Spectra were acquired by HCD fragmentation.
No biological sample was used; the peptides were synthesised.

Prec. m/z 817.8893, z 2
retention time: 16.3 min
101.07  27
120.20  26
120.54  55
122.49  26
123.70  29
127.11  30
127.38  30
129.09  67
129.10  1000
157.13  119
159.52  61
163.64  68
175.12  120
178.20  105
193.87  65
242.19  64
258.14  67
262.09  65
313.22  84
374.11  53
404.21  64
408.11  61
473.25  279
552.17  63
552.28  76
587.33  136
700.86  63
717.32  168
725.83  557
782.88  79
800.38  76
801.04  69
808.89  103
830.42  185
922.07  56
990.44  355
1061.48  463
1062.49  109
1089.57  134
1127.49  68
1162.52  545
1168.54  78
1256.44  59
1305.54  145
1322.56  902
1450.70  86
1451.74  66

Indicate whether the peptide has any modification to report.
Yes - carbamidomethylation on C4 and carbamidomethylation on C7.

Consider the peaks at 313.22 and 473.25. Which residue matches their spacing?
A residue mass of 160.03, that of cysteine (C) with carbamidomethylation, matches the observed gap of 160.03.

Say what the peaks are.
175.12 (y1), 587.33 (y5), 830.42 (y7), 990.44 (y8), 1061.48 (y9), 1162.52 (y10), 1322.56 (y11), 725.83 (y12²⁺), 313.22 (b3), 473.25 (b4), 1305.54 (y11-NH3), 717.32 (y12-NH3²⁺), 157.13 (a2), 808.89 (p-H2O²⁺), 242.19 (LK internal), 101.07 (Q immonium)

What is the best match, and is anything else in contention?
ALKC[+57.0215]TAC[+57.0215]NENGLQR
Estimated probability: 0.99

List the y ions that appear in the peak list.
y1, y5, y7, y8, y9, y10, y11 and y12.

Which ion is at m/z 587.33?
The peak at m/z 587.33 is assigned to y5, which represents the last 5 residues (NGLQR), charge 1+.

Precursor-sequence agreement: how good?
m/z (calc) = 817.8905; error = -1.5 ppm.

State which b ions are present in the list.
b3 and b4.